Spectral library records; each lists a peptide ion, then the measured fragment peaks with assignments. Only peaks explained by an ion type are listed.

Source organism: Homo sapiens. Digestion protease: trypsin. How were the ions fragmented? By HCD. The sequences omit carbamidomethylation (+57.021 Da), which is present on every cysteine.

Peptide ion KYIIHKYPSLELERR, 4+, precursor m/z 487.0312
110.071	96	Imm-H
136.075	52	Imm-Y
166.114	16	y2²⁺
175.119	46	y1
185.092	10	PS internal
249.159	30	YI-CO internal
251.150	18	IH internal
266.161	31	HK internal
275.138	14	b2-NH3
277.154	17	YI internal
287.176	10	y4²⁺
331.219	15	y2
388.221	10	b3-NH3
451.757	14	y7²⁺
476.595	25	y11³⁺
491.281	10	y8-H2O²⁺
491.771	12	y8-NH3²⁺
500.281	100	y8²⁺
581.813	64	y9²⁺
606.338	10	y14³⁺
645.860	44	y10²⁺
655.392	18	b5
714.389	24	y11²⁺
770.932	14	y12²⁺
885.473	10	y7-NH3
P(correct): 0.99

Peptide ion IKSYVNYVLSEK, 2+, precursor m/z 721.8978
129.102	100	y1-H2O
242.186	28	b2
363.188	10	y3
476.269	9	y4
575.342	9	y5
665.360	34	y11²⁺
852.439	10	y7
951.521	11	y8
1201.607	87	y10
P(correct): 0.99